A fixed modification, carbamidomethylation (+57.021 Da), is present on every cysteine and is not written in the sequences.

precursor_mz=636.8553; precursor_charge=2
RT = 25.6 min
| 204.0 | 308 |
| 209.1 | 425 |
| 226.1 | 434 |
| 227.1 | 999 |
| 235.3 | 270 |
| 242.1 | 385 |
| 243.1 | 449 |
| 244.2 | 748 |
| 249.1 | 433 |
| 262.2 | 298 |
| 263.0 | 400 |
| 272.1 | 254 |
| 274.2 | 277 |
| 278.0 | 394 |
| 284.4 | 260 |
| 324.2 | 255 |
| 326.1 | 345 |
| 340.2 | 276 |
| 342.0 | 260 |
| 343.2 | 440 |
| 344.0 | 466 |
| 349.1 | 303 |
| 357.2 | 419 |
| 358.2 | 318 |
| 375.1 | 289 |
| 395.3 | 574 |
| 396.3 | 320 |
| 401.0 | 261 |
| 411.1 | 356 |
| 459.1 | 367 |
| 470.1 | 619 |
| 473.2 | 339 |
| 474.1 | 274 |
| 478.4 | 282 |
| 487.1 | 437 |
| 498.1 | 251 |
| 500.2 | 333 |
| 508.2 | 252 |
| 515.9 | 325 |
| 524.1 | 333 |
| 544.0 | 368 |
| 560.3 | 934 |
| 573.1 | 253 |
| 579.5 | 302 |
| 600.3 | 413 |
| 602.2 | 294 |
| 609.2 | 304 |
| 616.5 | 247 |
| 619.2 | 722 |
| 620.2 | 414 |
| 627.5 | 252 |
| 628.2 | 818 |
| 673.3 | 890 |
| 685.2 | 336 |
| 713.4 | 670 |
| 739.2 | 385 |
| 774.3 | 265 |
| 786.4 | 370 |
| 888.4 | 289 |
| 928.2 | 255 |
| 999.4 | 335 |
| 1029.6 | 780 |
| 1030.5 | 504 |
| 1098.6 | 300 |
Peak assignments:
274.2  y2
473.2  y4
560.3  y5
673.3  y6
786.4  y7
1029.6  y9
244.2  b2
487.1  b4
600.3  b5
713.4  b6
401.0  b7++
1098.6  b10
226.1  b2-H2O
227.1  b2-NH3
340.2  b3-H2O
628.2  prec-H2O++
1030.5  y9 isotope
Candidate peptides:
1. SRNELISQAVR: 0.99
Molecular formula: C52H93N19O18; Precursor error: +1.1 ppm; Bonds covered: 7 of 10; Protein: Antitoxin EndoAI (ndoAI, P96621); Residues the ladder does not order: S1-R2, N3-E4, Q8-A9

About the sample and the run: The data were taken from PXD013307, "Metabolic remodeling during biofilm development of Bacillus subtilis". Sample species: Bacillus subtilis subsp. subtilis NCIB 3610 = ATCC 6051 = DSM 10. Conditions of this sample: strain: NCIB 3610; material: pellicle biofilm cells; time: 28 h. The peptides come from proteins digested with trypsin. The method of fragmentation was HCD. The fragment scans are low resolution (about ±0.5 m/z).